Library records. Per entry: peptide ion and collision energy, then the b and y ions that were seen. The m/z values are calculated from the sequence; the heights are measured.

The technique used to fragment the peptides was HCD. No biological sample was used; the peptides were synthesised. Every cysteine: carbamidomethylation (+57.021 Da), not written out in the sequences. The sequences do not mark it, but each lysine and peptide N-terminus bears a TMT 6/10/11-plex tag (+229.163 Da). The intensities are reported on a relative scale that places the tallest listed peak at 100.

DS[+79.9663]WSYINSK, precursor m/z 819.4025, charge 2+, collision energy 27
[345.197:100] b1+
[376.276:29] y1+
[463.308:26] y2+
[512.195:71] b2+
[577.351:59] y3+
[690.435:42] y4+
[698.275:4] b3+
[785.307:12] b4+
[853.498:42] y5+
[940.530:49] y6+
[948.370:9] b5+
[1061.454:18] b6+
[1126.609:58] y7+
[1293.608:18] y8+

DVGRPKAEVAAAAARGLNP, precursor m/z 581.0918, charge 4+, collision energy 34
[116.071:79] y1+
[230.114:8] y2+
[329.198:31] b4++
[345.197:30] b1+
[371.238:3] b6+++
[394.917:5] b7+++
[437.931:53] b8+++
[444.266:4] b2+
[470.954:21] b9+++
[494.633:48] b10+++
[501.287:3] b3+
[518.312:63] b11+++
[541.991:50] b12+++
[556.320:8] y5+
[565.670:36] b13+++
[589.349:12] b14+++
[627.357:21] y6+
[641.383:6] b15+++
[656.393:12] b8++
[657.388:3] b4+
[659.723:30] y18+++
[660.390:25] b16+++
[698.085:25] b17+++
[698.394:64] y7+
[705.927:8] b9++
[736.099:100] b18+++
[741.446:20] b10++
[769.432:27] y8+
[776.964:13] b11++
[784.460:3] y14++
[812.483:8] b12++
[832.986:20] y15++
[840.469:15] y9+
[848.001:4] b13++
[883.520:3] b14++
[911.506:12] y10+
[1010.574:7] y11+

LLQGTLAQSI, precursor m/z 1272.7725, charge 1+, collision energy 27
[343.254:16] b1+
[347.193:2] y3+
[456.338:27] b2+
[531.314:1] y5+
[584.397:58] b3+
[641.418:18] b4+
[689.383:2] y7+
[742.466:51] b5+
[817.441:9] y8+
[855.550:86] b6+
[926.587:100] b7+
[930.525:12] y9+
[1054.646:96] b8+
[1141.678:47] b9+

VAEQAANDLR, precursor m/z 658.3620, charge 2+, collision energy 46
[175.119:56] y1+
[288.203:100] y2+
[329.239:28] b1+
[400.276:20] b2+
[403.230:2] y3+
[517.273:1] y4+
[529.318:26] b3+
[588.310:2] y5+
[657.377:21] b4+
[659.347:3] y6+
[728.414:9] b5+
[787.406:2] y7+
[799.451:2] b6+
[987.485:2] y9+
[1028.521:2] b8+

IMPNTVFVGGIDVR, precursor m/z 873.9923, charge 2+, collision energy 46
[175.119:53] y1+
[274.187:100] y2+
[343.254:60] b1+
[389.214:2] y3+
[474.295:25] b2+
[616.341:4] y6+
[685.390:8] b4+
[715.410:2] y7+
[786.438:10] b5+
[862.478:3] y8+
[885.507:4] b6+
[961.547:2] y9+
[1032.575:2] b7+
[1176.637:1] y11+
[1273.690:3] y12+

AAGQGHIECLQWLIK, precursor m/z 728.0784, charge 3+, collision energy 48
[301.207:20] b1+
[372.244:18] b2+
[376.206:72] b6++
[376.276:53] y1+
[429.266:23] b3+
[432.748:10] b7++
[489.360:28] y2+
[497.269:14] b8++
[557.324:52] b4+
[577.285:4] b9++
[602.444:13] y3+
[614.346:100] b5+
[751.405:14] b6+
[788.523:4] y4+
[864.489:2] b7+

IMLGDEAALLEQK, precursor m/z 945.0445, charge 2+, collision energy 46
[343.254:100] b1+
[376.276:30] y1+
[474.295:68] b2+
[504.334:19] y2+
[587.379:19] b3+
[633.377:11] y3+
[644.400:8] b4+
[746.461:9] y4+
[759.427:53] b5+
[859.545:3] y5+
[888.470:38] b6+
[930.582:3] y6+
[959.507:29] b7+
[1001.619:1] y7+
[1030.544:18] b8+
[1130.662:1] y8+
[1143.628:3] b9+

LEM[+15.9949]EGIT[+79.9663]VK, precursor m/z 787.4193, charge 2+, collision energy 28
[343.254:26] b1+
[376.276:75] y1+
[472.297:29] b2+
[475.344:100] y2+
[619.332:7] b3+
[656.358:6] y3+
[748.375:18] b4+
[805.396:4] b5+
[826.464:11] y5+
[918.480:16] b6+
[955.506:3] y6+
[1102.542:4] y7+